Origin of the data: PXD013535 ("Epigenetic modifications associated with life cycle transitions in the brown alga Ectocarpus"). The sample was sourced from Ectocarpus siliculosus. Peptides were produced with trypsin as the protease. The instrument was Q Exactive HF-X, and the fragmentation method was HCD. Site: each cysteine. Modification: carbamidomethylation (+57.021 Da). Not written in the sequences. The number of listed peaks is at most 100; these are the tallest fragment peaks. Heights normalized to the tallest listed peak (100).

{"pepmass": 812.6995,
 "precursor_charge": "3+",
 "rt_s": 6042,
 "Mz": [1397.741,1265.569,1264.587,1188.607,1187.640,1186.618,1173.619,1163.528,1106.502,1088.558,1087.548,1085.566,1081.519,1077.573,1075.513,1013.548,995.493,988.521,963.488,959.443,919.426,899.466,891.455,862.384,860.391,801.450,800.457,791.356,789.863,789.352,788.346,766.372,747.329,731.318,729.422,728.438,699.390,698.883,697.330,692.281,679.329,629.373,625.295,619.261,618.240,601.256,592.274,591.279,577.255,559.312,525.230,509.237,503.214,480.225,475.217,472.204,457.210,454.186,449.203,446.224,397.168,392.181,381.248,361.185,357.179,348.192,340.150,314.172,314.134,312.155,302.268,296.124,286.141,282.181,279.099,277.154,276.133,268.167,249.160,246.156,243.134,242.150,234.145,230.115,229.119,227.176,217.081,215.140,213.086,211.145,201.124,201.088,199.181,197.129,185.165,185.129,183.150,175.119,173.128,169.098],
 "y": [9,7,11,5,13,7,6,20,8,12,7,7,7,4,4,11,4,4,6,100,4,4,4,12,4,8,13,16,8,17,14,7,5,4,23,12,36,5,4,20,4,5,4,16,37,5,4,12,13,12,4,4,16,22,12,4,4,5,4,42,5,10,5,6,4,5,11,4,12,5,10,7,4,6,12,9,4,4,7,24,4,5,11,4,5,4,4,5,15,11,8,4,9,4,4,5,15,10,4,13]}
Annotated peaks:
* 175.119 = y1 +R
* 246.156 = y2 +A
* 361.185 = y3 +D
* 577.255 = y5 +TD
* 692.281 = y6 +D
* 791.356 = y7 +V
* 862.384 = y8 +A
* 959.443 = y9 +P
* 480.225 = y9²⁺
* 1106.502 = y10 +F
* 1163.528 = y11 +G
* 1264.587 = y12 +T
* 789.352 = y15²⁺ +PDT
* 340.150 = b3 +(pyro)-QDL
* 503.214 = b4 +Y
* 618.240 = b5 +D
* 731.318 = b6 +L
* 788.346 = b7 +G
* 312.155 = a3
* 475.217 = a4
* 242.150 = int(LGA)
* 268.167 = int(PAV)
* 286.141 = int(DLG)
* 296.124 = int(PDT-H2O)
* 314.134 = int(PDT)
* 357.179 = int(DLGA)
* 392.181 = int(DLY)
* 449.203 = int(YDLG)
* 472.204 = int(PDTTG)
Possible sequences:
1. (pyro)-QDLYDLGAPDTTGFPAVDTDDAR (prob. 0.99)
Formula: C105H154N26O41
Calculated monoisotopic mass: 2435.0765 Da
Precursor mass error: +0.1 ppm
Intensity explained: 43%
Backbone bonds with an ion: 17 of 22
Source protein: Uncharacterized protein (Esi_0038_0115, D8LM09)
Residues: 141-163
Species: Ectocarpus siliculosus